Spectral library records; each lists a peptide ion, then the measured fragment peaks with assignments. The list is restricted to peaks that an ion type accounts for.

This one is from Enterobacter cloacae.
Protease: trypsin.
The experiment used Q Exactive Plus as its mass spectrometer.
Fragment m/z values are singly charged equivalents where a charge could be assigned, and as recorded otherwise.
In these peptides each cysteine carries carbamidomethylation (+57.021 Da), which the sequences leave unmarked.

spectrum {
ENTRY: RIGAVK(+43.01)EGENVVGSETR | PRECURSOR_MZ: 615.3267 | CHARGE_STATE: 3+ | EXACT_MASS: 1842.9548
mz 127.087 intens 11 <b2-NH3++>
mz 175.119 intens 9 <y1>
mz 187.072 intens 9 <int. EG>
mz 242.151 intens 5 <int. IGA>
mz 276.167 intens 16 <y2>
mz 301.115 intens 6 <int. GEN>
mz 398.250 intens 6 <b4>
mz 469.327 intens 5 <a5>
mz 492.242 intens 9 <y4>
mz 497.321 intens 23 <b5>
mz 549.264 intens 86 <y5>
mz 648.333 intens 100 <y6>
mz 651.396 intens 15 <b6-NH3>
mz 668.422 intens 13 <b6>
mz 747.399 intens 17 <y7>
mz 780.439 intens 15 <b7-NH3>
mz 797.465 intens 14 <b7>
mz 837.457 intens 7 <b8-NH3>
mz 854.486 intens 5 <b8>
mz 861.444 intens 19 <y8>
mz 966.501 intens 8 <b9-NH3>
mz 983.527 intens 10 <b9>
mz 1047.503 intens 8 <y10>
mz 1080.545 intens 13 <b10-NH3>
mz 1097.566 intens 19 <b10>
mz 1176.543 intens 4 <y11>
mz 1179.613 intens 19 <b11-NH3>
mz 1196.647 intens 13 <b11>
mz 1568.813 intens 7 <b15>
}
Confidence: 90%

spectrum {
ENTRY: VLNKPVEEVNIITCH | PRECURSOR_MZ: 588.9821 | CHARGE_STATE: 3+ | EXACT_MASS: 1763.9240
mz 156.077 intens 99 <y1>
mz 185.165 intens 75 <a2>
mz 213.160 intens 40 <b2>
mz 298.098 intens 18 <y2-H2O>
mz 316.107 intens 62 <y2>
mz 326.172 intens 13 <int. PVE>
mz 327.204 intens 11 <b3>
mz 417.155 intens 100 <y3>
mz 455.212 intens 22 <int. PVEE>
mz 554.284 intens 15 <int. PVEEV>
mz 583.306 intens 9 <precursor-NH3+++>
mz 643.324 intens 33 <y5>
mz 668.319 intens 10 <int. PVEEVN>
mz 757.368 intens 61 <y6>
mz 780.464 intens 14 <b7>
mz 796.427 intens 14 <b14-H2O++>
mz 856.431 intens 9 <y7>
mz 909.502 intens 96 <b8>
mz 1008.578 intens 20 <b9>
mz 1122.620 intens 22 <b10>
mz 1293.620 intens 19 <y11-NH3>
mz 1310.635 intens 20 <y11>
}
Confidence: 99%